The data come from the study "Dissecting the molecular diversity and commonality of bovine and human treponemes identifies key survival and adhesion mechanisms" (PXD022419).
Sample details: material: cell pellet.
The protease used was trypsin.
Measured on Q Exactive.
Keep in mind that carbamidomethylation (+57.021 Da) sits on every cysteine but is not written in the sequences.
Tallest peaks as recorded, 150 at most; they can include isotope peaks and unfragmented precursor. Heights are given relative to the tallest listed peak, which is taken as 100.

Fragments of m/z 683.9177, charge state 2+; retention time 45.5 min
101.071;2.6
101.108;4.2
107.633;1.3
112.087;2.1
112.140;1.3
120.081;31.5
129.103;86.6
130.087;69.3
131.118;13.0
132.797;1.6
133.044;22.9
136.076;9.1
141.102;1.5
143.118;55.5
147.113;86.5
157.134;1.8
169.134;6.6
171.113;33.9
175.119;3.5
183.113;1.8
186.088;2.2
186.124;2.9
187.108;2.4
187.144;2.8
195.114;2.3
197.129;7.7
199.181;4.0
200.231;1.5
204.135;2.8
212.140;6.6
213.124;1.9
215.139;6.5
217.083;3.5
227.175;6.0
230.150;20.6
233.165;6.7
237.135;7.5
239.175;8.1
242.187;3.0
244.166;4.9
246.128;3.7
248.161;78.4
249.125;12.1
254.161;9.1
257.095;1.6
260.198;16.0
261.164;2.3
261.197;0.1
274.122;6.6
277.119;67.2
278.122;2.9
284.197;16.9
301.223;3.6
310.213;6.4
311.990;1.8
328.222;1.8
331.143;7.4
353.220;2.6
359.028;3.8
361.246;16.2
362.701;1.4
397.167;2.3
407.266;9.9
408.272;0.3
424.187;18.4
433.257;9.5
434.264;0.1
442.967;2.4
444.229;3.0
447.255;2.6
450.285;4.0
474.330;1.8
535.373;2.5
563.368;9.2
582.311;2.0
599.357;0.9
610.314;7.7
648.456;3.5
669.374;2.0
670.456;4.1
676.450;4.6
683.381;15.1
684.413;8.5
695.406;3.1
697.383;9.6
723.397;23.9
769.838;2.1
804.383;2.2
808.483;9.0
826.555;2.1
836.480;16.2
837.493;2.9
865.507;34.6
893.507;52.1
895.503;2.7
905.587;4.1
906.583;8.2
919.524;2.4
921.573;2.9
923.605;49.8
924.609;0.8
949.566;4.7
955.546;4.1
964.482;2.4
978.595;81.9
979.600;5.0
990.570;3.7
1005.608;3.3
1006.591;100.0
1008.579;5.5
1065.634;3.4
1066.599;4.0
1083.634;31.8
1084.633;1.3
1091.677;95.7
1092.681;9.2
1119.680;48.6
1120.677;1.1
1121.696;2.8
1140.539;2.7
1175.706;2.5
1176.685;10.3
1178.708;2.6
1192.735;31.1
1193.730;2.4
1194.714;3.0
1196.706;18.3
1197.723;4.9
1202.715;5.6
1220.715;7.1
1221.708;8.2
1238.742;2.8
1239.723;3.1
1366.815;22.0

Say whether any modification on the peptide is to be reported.
Negative.

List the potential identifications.
GLLCPRPVILTK
Est. probability: 0.99

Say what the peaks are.
101.108: imm(K) | 112.087: imm(R-NH3) | 129.103: y1-H2O | 130.087: y1-NH3 | 133.044: imm(C(cam)) | 143.118: a2 | 147.113: y1 | 169.134: PV-CO internal | 171.113: b2 | 187.144: LT-CO internal | 197.129: PV internal | 199.181: LL-CO internal | 215.139: LT internal | 227.175: LL internal | 230.150: y2-H2O | 246.128: LC-CO internal | 248.161: y2 | 254.161: PR internal | 274.122: LC internal | 284.197: b3 | 310.213: PVI internal | 328.222: ILT internal | 361.246: y3 | 444.229: b4 | 447.255: b8^2 | 450.285: PRPV internal | 474.330: y4 | 563.368: PRPVI internal | 670.456: y6 | 676.450: PRPVIL internal | 697.383: b6 | 826.555: y7 | 865.507: a8 | 893.507: b8 | 905.587: y8-H2O | 906.583: y8-NH3 | 923.605: y8 | 924.609: y8 isotope | 978.595: a9 | 979.600: a9 isotope | 1006.591: b9 | 1065.634: y9-H2O | 1066.599: y9-NH3 | 1083.634: y9 | 1084.633: y9 isotope | 1091.677: a10 | 1092.681: a10 isotope | 1119.680: b10 | 1120.677: b10 isotope | 1178.708: y10-H2O | 1196.706: y10 | 1202.715: b11-H2O | 1220.715: b11 | 1221.708: b11 isotope

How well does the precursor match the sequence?
The calculated m/z is 683.9156, so the error is +3.1 ppm.